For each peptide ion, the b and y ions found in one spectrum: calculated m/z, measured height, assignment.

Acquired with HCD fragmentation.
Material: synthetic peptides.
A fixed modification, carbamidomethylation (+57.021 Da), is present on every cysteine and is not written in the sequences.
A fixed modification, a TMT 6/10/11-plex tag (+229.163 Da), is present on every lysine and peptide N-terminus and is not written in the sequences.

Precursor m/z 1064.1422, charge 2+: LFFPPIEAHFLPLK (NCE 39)
343.254;55 "b1"
376.276;31 "y1"
490.323;87 "b2"
586.413;100 "y3"
637.391;69 "b3"
641.363;8 "b9²⁺"
697.424;4 "y10²⁺"
699.497;33 "y4"
714.898;3 "b10²⁺"
734.444;7 "b4"
745.950;24 "y11²⁺"
771.440;3 "b11²⁺"
819.484;2 "y12²⁺"
846.565;15 "y5"
944.581;5 "b6"
983.624;9 "y6"
1054.661;5 "y7"
1073.623;9 "b7"
1144.660;11 "b8"
1183.704;3 "y8"
1393.840;3 "y10"
1428.788;3 "b10"
1490.893;9 "y11"
1541.872;3 "b11"

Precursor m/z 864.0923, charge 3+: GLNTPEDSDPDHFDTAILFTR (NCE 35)
175.119;22 "y1"
276.167;8 "y2"
287.192;10 "b1"
400.276;18 "b2"
423.235;14 "y3"
514.319;34 "b3"
536.319;20 "y4"
610.825;33 "y10²⁺"
615.366;69 "b4"
649.403;13 "y5"
668.338;6 "y11²⁺"
716.865;27 "y12²⁺"
720.440;18 "y6"
754.347;10 "b12²⁺"
774.378;2 "y13²⁺"
817.894;6 "y14²⁺"
821.488;58 "y7"
827.881;3 "b13²⁺"
841.462;15 "b6"
885.394;10 "b14²⁺"
935.918;6 "b15²⁺"
936.515;80 "y8"
956.489;41 "b7"
971.437;6 "b16²⁺"
988.455;6 "y17²⁺"
1027.979;3 "b17²⁺"
1043.521;7 "b8"
1083.583;100 "y9"
1158.548;94 "b9"
1220.642;26 "y10"
1335.669;10 "y11"
1370.627;29 "b11"
1432.722;24 "y12"
1634.781;2 "y14"
1975.903;2 "y17"

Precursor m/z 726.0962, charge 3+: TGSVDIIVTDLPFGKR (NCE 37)
175.119;6 "y1"
331.218;5 "b1"
388.239;2 "b2"
417.263;14 "y5²⁺"
473.805;100 "y6²⁺"
475.271;6 "b3"
531.319;2 "y7²⁺"
574.340;5 "b4"
581.843;3 "y8²⁺"
631.377;5 "y9²⁺"
687.919;3 "y10²⁺"
689.367;45 "b5"
736.467;3 "y4"
744.461;11 "y11²⁺"
801.974;3 "y12²⁺"
802.451;35 "b6"
833.519;20 "y5"
915.535;20 "b7"
923.535;5 "y15²⁺"
946.604;11 "y6"
1001.585;5 "b15²⁺"
1014.603;6 "b8"
1061.630;5 "y7"
1162.678;9 "y8"
1230.678;22 "b10"
1261.747;9 "y9"
1343.762;2 "b11"
1374.831;3 "y10"